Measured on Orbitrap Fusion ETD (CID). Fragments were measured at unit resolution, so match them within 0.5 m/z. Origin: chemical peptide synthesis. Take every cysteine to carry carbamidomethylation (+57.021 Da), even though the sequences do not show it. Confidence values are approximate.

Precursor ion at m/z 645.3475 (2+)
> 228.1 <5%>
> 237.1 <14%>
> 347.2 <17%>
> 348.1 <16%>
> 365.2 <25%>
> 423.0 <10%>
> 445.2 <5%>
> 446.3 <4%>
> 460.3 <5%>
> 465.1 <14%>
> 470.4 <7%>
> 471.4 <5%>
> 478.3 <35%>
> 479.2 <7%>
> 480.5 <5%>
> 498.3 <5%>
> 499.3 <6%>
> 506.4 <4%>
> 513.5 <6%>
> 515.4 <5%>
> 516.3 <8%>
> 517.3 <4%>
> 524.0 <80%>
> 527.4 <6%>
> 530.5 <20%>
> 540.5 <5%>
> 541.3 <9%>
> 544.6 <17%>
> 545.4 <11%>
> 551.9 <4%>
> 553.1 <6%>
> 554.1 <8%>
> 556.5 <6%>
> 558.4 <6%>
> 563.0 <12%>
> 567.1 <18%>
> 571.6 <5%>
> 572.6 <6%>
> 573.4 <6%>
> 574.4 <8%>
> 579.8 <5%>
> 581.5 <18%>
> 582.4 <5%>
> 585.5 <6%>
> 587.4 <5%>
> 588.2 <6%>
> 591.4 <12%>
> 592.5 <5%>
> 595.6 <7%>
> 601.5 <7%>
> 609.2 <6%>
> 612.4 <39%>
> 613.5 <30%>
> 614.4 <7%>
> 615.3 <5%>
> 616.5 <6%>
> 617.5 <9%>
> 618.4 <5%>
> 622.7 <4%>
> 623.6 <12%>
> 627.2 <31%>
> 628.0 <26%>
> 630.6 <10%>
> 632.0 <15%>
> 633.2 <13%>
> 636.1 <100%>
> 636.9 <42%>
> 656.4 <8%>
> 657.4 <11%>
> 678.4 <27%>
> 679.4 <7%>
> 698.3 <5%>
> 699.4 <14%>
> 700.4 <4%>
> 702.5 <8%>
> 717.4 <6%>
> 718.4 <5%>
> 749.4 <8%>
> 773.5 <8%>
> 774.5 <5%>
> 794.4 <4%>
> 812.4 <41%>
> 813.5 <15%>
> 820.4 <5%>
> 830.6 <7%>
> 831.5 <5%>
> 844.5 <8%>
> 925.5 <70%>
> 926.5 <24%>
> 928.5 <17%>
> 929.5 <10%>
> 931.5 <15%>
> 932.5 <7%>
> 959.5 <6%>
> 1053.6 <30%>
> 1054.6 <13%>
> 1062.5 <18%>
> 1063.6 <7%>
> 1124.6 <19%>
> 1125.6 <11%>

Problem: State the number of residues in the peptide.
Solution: Peptide length = 12 residues.

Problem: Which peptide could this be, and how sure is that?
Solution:
1) VQNKAASLIQAM(+15.99), secure

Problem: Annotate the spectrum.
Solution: [(237.1, "y2"), (365.2, "y3"), (478.3, "y4"), (591.4, "y5"), (678.4, "y6"), (749.4, "y7"), (820.4, "y8"), (1062.5, "y10"), (228.1, "b2"), (470.4, "b4"), (541.3, "b5"), (612.4, "b6"), (699.4, "b7"), (812.4, "b8"), (925.5, "b9"), (1053.6, "b10"), (1124.6, "b11"), (563.0, "b11^2"), (347.2, "y3-H2O"), (460.3, "y4-H2O"), (931.5, "y9-NH3"), (794.4, "b8-H2O"), (636.1, "p-H2O^2"), (479.2, "y4 M+1"), (592.5, "y5 M+1"), (679.4, "y6 M+1"), (700.4, "b7 M+1"), (813.5, "b8 M+1"), (926.5, "b9 M+1"), (932.5, "y9-NH3 M+1"), (1054.6, "b10 M+1"), (1063.6, "y10 M+1"), (1125.6, "b11 M+1")]

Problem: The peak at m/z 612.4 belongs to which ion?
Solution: You are looking at b6 at m/z 612.4, which corresponds to the first 6 residues (VQNKAA), charge 1+.

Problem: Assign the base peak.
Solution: Ion p-H2O^2 is the peak at m/z 636.1: the whole peptide after loss of water.

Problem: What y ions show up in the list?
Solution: y2, y3, y4, y5, y6, y7, y8 and y10.